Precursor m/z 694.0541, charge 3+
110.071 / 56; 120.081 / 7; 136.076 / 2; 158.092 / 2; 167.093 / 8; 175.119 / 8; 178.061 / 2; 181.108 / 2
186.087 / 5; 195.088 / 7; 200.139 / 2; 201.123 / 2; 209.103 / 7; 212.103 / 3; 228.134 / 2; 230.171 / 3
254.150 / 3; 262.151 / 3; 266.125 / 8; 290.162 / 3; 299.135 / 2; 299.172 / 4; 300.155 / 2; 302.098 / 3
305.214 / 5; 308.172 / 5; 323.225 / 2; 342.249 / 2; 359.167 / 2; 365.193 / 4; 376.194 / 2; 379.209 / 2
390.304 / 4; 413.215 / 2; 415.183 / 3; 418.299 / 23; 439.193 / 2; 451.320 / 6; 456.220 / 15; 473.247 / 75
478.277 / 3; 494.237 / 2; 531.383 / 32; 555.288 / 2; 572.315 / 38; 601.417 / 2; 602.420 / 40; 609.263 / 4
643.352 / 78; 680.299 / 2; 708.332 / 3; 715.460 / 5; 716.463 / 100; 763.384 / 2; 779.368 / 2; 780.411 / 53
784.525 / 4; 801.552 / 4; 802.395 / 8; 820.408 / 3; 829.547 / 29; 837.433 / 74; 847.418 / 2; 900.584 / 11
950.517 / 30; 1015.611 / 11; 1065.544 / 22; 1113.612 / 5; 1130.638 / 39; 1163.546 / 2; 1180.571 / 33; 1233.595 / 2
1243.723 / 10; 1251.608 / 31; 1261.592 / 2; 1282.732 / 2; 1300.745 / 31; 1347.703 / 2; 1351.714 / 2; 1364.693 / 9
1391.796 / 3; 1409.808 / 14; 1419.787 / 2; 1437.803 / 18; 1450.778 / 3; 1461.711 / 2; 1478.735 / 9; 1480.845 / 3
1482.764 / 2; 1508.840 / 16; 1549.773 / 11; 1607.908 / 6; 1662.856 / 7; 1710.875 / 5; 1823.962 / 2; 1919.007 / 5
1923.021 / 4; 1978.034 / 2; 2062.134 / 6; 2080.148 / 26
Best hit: [+304.2071]-LLANLADDLGHAVPNSR, almost certain
Explained intensity: 91%
Backbone bonds with an ion: 16 of 16
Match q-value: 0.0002
Peak labels: 110.071 [imm. H], 158.092 [y1-NH3], 167.093 [internal-GH-CO], 175.119 [y1], 181.108 [internal-HA-CO], 186.087 [internal-AN], 195.088 [internal-GH], 200.139 [internal-NL-CO], 209.103 [internal-HA], 212.103 [internal-PN], 228.134 [internal-NL], 262.151 [y2], 266.125 [internal-GHA], 299.135 [internal-PNS], 299.172 [internal-LAN], 300.155 [internal-LAD], 302.098 [internal-ADD], 305.214 [cleaved tag], 308.172 [internal-LGH], 359.167 [y3-NH3], 365.193 [internal-GHAV], 376.194 [y3], 379.209 [internal-LGHA], 390.304 [a1], 415.183 [internal-LADD], 418.299 [b1], 456.220 [y4-NH3], 473.247 [y4], 531.383 [b2], 555.288 [y5-NH3], 572.315 [y5], 602.420 [b3], 643.352 [y6], 716.463 [b4], 763.384 [y7-NH3], 780.411 [y7], 801.552 [a5], 820.408 [y8-NH3], 829.547 [b5], 837.433 [y8], 900.584 [b6], 950.517 [y9], 1015.611 [b7], 1065.544 [y10], 1113.612 [b8-NH3], 1130.638 [b8], 1163.546 [y11-NH3], 1180.571 [y11], 1233.595 [y12-H2O], 1243.723 [b9], 1251.608 [y12], 1282.732 [b10-H2O], 1300.745 [b10], 1364.693 [y13], 1409.808 [a11], 1419.787 [b11-H2O], 1437.803 [b11], 1461.711 [y14-NH3], 1478.735 [y14], 1480.845 [a12], 1508.840 [b12], 1549.773 [y15], 1607.908 [b13], 1662.856 [y16], 2080.148 [precursor]

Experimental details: The sample was taken from Rattus norvegicus. Sample details: material: hippocampus; time: aged (70 weeks old at start); tmt mix: ethanol gavage and water gavage rats; fraction: 9. Digestion: trypsin. The measurements were made on Q Exactive HF.